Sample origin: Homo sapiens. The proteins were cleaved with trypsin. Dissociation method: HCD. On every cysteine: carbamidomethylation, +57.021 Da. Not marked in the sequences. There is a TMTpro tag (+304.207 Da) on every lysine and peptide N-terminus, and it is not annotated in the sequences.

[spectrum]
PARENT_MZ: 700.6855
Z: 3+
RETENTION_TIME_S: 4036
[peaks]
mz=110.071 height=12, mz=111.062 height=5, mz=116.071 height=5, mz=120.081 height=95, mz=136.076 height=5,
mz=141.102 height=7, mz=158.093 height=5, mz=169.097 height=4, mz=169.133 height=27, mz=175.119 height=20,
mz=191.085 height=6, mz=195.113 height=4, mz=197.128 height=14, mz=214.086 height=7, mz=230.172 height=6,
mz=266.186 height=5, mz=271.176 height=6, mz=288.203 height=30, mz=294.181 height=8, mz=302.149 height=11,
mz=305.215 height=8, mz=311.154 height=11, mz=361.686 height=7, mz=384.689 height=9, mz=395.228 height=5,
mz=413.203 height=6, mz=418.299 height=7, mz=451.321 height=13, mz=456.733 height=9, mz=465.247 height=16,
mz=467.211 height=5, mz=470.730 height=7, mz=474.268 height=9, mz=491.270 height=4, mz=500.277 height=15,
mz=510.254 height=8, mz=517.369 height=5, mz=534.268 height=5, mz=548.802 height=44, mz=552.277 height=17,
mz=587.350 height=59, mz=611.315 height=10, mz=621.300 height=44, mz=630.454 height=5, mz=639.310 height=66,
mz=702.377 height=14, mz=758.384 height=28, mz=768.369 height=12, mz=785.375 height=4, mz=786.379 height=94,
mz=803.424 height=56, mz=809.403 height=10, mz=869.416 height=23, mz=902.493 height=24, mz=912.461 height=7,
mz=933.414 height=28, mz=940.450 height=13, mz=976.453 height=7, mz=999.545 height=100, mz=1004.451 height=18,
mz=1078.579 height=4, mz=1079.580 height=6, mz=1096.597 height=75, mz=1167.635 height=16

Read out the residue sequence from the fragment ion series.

The 3+ precursor ion, m/z 700.6855, has neutral mass 2099.035 Da.

y ladder from the C-terminus, baseline water + proton = 19.018:
y1 175.119: +156.101 = R
y2 288.203: +113.084 = L/I
y(n) 474.268: +186.065 = tentatively W, or A + D, or E + G, order unknown
y(n) 587.350: +113.082 = L/I
y(n) 702.377: +115.027 = D
y(n) 803.424: +101.047 = T
y(n) 902.493: +99.069 = V
y(n) 999.545: +97.052 = P
y(n) 1096.597: +97.052 = P
y(n) 1167.635: +71.038 = A
How far from the last y ion to MH+? 932.41 = an unread stretch

b series, read from the N-terminus, beginning at a proton (1.007):
b1 465.247: +464.240 = C(+57.02) with the terminal +304.21
b2 552.277: +87.030 = S
b3 639.310: +87.033 = S
b4 786.379: +147.069 = F
b5 933.414: +147.035 = M(+15.99)
b6 1004.451: +71.037 = A

That gives CSSFM(ox)APPVTDL[186.065 Da]LR; these steps do not settle the rest. Each L may be isoleucine.

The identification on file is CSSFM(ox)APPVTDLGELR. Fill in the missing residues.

186.065: GE, 186.064 by calculation
The whole peptide comes to 2099.035 Da, against 2099.035 measured.

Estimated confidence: secure, 99%
Explained peaks: 175.119 (y1) | 288.203 (y2) | 474.268 (y4) | 587.350 (y5) | 294.181 (y5(2+)) | 702.377 (y6) | 803.424 (y7) | 902.493 (y8) | 999.545 (y9) | 500.277 (y9(2+)) | 1096.597 (y10) | 548.802 (y10(2+)) | 1167.635 (y11) | 465.247 (b1) | 552.277 (b2) | 639.310 (b3) | 786.379 (b4) | 933.414 (b5) | 1004.451 (b6) | 158.093 (y1-17) | 271.176 (y2-17) | 491.270 (y9-18(2+)) | 1078.579 (y10-18) | 1079.580 (y10-17) | 809.403 (y15-18(2+)) | 534.268 (b2-18) | 621.300 (b3-18) | 768.369 (b4-18) | 869.416 (b5-64) | 940.450 (b6-64) | 611.315 (a3) | 758.384 (a4) | 976.453 (a6) | 141.102 (internal AP-28) | 169.097 (internal AP) | 169.133 (internal PV-28) | 195.113 (internal PP) | 197.128 (internal PV) | 395.228 (internal PPVT) | 413.203 (internal PVTD) | 510.254 (internal PPVTD) | 120.081 (immonium F) | 305.215 (tag ion)